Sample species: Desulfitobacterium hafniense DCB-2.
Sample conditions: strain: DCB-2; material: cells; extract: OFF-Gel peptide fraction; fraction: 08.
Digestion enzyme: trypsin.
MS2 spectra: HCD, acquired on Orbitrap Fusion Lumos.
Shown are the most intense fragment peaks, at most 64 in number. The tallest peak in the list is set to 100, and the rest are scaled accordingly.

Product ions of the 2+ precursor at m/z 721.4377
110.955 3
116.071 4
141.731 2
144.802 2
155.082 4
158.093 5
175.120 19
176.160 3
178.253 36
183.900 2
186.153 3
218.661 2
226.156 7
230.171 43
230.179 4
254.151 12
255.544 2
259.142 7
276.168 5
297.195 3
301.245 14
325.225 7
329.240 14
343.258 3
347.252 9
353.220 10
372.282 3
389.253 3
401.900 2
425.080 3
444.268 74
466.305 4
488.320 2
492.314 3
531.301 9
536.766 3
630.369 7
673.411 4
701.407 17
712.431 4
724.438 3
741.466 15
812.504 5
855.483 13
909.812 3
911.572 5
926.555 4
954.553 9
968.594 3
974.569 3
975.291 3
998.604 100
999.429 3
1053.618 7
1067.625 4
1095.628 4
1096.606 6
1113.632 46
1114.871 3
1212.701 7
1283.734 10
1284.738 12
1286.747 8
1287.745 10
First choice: [TMT6plex]-VN[Deamidated]SVAPGVVLTR [99%]
Modified residues: a TMT 6/10/11-plex tag on the N-terminus and deamidation on N2
Error: +7.3 ppm
Explained intensity: 73%
Bond coverage: 10 of 11
Source protein: Short-chain dehydrogenase/reductase SDR (Dhaf_3341, B8G2K9)
Protein positions: 180-191
Species: Desulfitobacterium hafniense
Neutral mass: 1440.861 Da
Interpreted peaks:
y10+: 998.604
b2+: 444.268
y11+: 1113.632
whole tag: 230.171
y1+: 175.120
b5+: 701.407
y7+: 741.466
a1+: 301.245
b1+: 329.240
b7+: 855.483
int PGV: 254.151
int PGVV: 353.220
b3+: 531.301
b8+: 954.553
y2-NH3+: 259.142
b4+: 630.369
b9+: 1053.618
y11-NH3+: 1096.606
y1-NH3+: 158.093
y2+: 276.168
y9+: 911.572
y8+: 812.504
int PG: 155.082
p-H2O++: 712.431
y11-H2O+: 1095.628
a5+: 673.411
a8+: 926.555
int PGVVL: 466.305
y7-NH3+: 724.438
y3+: 389.253
y4+: 488.320